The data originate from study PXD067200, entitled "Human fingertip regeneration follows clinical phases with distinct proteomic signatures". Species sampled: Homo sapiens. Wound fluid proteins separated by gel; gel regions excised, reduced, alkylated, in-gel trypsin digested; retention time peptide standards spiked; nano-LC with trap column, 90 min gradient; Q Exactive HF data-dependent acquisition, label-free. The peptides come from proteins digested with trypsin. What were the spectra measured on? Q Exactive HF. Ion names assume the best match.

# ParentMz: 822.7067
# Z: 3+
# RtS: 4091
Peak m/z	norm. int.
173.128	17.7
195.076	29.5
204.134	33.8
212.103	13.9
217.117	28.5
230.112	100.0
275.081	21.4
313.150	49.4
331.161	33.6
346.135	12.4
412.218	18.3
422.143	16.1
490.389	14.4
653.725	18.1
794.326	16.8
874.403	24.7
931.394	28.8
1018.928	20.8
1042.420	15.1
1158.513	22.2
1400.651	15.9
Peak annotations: y2 (204.134); b2-H2O (212.103); b2 (230.112); internal C[+57.0215]N (275.081); b3-H2O (313.150); b3 (331.161); b4-H2O (412.218); y6 (794.326); y7 (931.394); y17++ (1018.928); y8-NH3 (1042.420); y9 (1158.513)
Best candidate: TQTVC[+57.0215]NFTDGALVQHQEW[+31.9898]DGK [0.35]; else anything else [0.65]
Neutral mass: 2465.098 Da